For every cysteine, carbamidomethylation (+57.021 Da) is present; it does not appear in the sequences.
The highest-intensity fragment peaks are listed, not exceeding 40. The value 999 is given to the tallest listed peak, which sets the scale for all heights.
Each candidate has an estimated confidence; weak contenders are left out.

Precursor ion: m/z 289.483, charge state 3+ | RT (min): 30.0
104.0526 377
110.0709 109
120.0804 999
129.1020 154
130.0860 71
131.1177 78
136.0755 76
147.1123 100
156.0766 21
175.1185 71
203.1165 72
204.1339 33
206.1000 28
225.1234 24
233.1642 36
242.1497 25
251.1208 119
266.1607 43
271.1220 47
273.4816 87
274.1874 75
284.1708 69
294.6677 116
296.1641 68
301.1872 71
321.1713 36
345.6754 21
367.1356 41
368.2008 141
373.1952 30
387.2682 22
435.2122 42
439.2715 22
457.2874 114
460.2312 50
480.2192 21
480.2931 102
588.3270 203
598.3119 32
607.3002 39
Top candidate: MFMRPGK
ID confidence: 99%
Other possibilities: nothing close
Elemental formula: C38H63N11O8S2
Calculated monoisotopic mass: 865.4303 Da
Backbone bonds with an ion: 6 of 6
Precursor neutral mass: 865.427 Da
Order not fixed by the main ion series: none
Labelled peaks:
- 120.08: Imm-F
- 104.05: Imm-M
- 588.33: y5
- 129.10: y1-H2O
- 368.20: y6++
- 251.12: a2
- 294.67: y5++
- 457.29: y4
- 147.11: y1
- 301.19: y3
- 130.09: y1-NH3
- 204.13: y2

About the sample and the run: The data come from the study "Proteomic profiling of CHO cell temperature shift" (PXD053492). Organism of origin: Cricetulus griseus. Conditions of this sample: strain: CHO-K1 (monoclonal antibody producing); material: cells; medium: SFM-II; treatment: temperature shift to 31 °C. Digestion: trypsin. How were the spectra acquired? On Orbitrap Eclipse, using HCD.